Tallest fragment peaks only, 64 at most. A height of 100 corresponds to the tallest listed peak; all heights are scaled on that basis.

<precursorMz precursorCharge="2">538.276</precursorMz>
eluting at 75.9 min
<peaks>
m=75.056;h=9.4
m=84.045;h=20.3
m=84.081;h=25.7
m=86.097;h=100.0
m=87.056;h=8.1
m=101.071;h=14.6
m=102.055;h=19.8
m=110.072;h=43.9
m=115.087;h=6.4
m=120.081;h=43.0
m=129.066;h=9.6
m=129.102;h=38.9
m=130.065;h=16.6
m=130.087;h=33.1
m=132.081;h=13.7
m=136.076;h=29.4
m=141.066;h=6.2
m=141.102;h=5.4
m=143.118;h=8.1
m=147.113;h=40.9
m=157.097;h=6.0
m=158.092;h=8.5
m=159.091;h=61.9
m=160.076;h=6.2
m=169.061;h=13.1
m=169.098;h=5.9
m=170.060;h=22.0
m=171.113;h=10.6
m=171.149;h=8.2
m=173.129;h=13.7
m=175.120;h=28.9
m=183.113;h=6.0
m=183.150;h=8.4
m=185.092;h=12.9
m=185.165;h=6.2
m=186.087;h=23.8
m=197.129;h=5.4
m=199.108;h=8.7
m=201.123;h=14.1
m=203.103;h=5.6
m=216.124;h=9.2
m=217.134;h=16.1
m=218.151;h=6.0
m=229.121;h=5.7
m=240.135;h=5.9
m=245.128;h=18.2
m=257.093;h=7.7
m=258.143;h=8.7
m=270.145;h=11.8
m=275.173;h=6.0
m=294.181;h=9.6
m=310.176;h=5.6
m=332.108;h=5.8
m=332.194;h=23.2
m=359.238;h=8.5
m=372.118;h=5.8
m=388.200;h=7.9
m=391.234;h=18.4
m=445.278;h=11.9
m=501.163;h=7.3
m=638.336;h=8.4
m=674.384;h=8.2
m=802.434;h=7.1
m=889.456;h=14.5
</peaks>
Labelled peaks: {"147.113": "y1 +K", "275.173": "y2 +Q", "332.194": "y3 +G", "445.278": "y4 +I", "802.434": "y7 +DEI", "129.102": "y1-H2O", "130.087": "y1-NH3", "258.143": "y2-NH3", "332.108": "SDE internal", "84.045": "imm E-H2O", "84.081": "imm K-NH3", "86.097": "imm L/I", "101.071": "imm Q", "102.055": "imm E", "159.091": "imm W"}
First choice: WSDEIIGQK - 99%
Elemental formula: C48H74N12O16; Theoretical neutral mass: 1074.5346 Da; Share of listed intensity explained: 42%; Cleavages seen: 5 of 8; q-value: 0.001; Protein match: U4/U6 small nuclear ribonucleoprotein Prp3 (prp-3, Q21486); Location: 540-548; Precursor neutral mass: 1074.537 Da

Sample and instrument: Organisms in this study: Caenorhabditis elegans and Homo sapiens. Proteins were digested with trypsin. MS2 spectra: HCD, acquired on Q Exactive HF.